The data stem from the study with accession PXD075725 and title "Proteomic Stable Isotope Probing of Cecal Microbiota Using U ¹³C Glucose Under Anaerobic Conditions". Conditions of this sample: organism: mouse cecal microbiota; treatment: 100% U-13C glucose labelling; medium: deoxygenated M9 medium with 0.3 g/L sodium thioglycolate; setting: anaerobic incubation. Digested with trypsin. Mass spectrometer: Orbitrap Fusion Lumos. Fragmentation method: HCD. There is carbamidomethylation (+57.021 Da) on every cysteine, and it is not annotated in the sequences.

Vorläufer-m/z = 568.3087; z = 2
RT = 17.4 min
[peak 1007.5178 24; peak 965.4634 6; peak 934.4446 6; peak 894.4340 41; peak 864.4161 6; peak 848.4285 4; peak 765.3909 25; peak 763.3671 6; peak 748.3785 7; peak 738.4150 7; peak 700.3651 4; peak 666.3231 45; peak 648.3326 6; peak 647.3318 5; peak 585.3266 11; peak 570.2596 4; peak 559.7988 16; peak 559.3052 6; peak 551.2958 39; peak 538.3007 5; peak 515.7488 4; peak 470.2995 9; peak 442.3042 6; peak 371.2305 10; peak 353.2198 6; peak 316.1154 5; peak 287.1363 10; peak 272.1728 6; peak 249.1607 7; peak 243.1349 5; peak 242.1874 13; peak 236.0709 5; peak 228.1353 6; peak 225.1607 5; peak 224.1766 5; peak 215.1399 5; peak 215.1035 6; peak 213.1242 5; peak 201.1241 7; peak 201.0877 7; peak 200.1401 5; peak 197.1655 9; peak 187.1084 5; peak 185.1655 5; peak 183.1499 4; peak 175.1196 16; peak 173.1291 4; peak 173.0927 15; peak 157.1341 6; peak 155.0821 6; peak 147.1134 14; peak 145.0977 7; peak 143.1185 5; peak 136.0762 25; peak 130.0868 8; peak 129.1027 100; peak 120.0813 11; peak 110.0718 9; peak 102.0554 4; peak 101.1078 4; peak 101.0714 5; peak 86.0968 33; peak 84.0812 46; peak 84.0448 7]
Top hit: KLEVN[Deamidated]GVGYR
Assignment confidence: firm
Precursor error: -0.4 ppm
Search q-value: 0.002
Residues whose order the peaks leave open: G6-Y9
Fragment matches: immonium E-18 at 84.04, immonium K-17 at 84.08, immonium L/I at 86.10, a1 at 101.11, immonium E at 102.06, immonium Y at 136.08, y1 at 175.12, int. VN[Deamidated]-28 at 187.11, int. VN[Deamidated] at 215.10, int. LE-28 at 215.14, b2-18 at 224.18, b2-17 at 225.16, b2 at 242.19, int. LE at 243.13, b3-18 at 353.22, b3 at 371.23, a4 at 442.30, b4 at 470.30, y5 at 551.30, p-18^2 at 559.31, p-17^2 at 559.80, b5 at 585.33, y6 at 666.32, y7 at 765.39, y8 at 894.43, y9 at 1007.52